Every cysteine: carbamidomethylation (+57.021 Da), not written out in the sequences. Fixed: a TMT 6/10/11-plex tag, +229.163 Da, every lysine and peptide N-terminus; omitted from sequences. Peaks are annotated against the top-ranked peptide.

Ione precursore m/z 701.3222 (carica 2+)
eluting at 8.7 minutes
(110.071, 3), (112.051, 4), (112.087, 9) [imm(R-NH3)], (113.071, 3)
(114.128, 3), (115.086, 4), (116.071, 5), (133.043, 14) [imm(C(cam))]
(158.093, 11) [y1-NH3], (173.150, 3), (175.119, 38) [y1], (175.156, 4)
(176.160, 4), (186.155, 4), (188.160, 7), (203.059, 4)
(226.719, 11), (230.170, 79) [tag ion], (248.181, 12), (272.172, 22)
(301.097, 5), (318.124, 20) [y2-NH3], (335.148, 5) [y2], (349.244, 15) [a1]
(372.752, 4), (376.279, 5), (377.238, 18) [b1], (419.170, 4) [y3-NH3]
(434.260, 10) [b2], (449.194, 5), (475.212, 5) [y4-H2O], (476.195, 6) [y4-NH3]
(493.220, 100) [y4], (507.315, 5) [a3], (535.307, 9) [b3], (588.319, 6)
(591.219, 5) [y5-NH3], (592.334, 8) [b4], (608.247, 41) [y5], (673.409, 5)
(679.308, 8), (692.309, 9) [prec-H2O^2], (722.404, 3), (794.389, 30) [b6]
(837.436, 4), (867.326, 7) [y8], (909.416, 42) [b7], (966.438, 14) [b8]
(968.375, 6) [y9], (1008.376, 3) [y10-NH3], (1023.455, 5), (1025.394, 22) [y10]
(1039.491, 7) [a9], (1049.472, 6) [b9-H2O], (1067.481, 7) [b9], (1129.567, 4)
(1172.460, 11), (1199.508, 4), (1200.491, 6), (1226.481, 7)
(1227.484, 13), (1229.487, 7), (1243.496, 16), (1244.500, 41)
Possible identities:
1. FGTGSDDGTCR: 0.99
Mods: only the fixed ones | Chemical formula: C53[13C]4H89N16[15N]O22S | Calculated mass: 1400.6193 Da | Bonds covered: 9 of 10 | Measured neutral mass: 1400.630 Da | Order not shown by the fragments: S5-D6

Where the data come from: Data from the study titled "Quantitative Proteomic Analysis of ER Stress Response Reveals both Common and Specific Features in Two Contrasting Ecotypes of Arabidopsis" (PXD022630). The sample under study is from Arabidopsis thaliana. The study compares the proteome response to endoplasmic reticulum stress, induced by tunicamycin, in seedlings of two Arabidopsis ecotypes (Col and Ler) differing in stress sensitivity, with a bzip28 bzip60 double mutant in the Col background as a further control. Untreated and treated seedlings were analysed in three biological replicates using TMT isobaric labelling, so each run holds a mix of conditions. Recorded for this sample: material: whole seedlings. Protease: trypsin. Tandem mass spectra were obtained on Q Exactive by means of HCD fragmentation.